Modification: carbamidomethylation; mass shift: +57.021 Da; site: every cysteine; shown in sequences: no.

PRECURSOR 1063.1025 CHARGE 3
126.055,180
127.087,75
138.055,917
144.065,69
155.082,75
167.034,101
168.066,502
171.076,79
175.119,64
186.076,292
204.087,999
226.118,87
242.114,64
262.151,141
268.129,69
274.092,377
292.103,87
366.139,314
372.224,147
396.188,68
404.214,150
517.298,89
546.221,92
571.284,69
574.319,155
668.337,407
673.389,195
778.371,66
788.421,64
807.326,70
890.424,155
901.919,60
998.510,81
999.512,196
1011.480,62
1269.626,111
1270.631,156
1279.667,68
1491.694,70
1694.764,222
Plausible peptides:
1) FEN(HexNAc3Hex4Fuc1NeuAc1)QTGFPPPDSR picked at isotope +1 - 0.90
PTMs: an N-glycan of composition HexNAc3Hex4Fuc1NeuAc1 on N3 | Share of listed intensity explained: 63% | Bonds covered: 4 of 12 | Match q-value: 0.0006 | Taxon: Homo sapiens | Precursor neutral mass: 3186.286 Da (M+1 peak)
Matched peaks:
mz,ion
138.055,HexNAc fragment
144.065,HexNAc fragment
168.066,HexNAc-2H2O
175.119,y1
186.076,HexNAc-H2O
204.087,HexNAc
262.151,y2
274.092,NeuAc-H2O
292.103,NeuAc
366.139,HexHexNAc
571.284,y5
668.337,y6
807.326,b7-NH3
1491.694,Y0
1694.764,Y1

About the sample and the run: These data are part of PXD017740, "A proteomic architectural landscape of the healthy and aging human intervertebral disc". The sample was obtained from Homo sapiens. Spatial proteomics of human lumbar intervertebral discs from a young and an aged cadaver, sampling 11 locations (outer and inner annulus fibrosus, nucleus pulposus and transition zone) across three disc levels to build a reference proteome and describe age-related changes. Protease: trypsin. Setup: Orbitrap Fusion Lumos, HCD.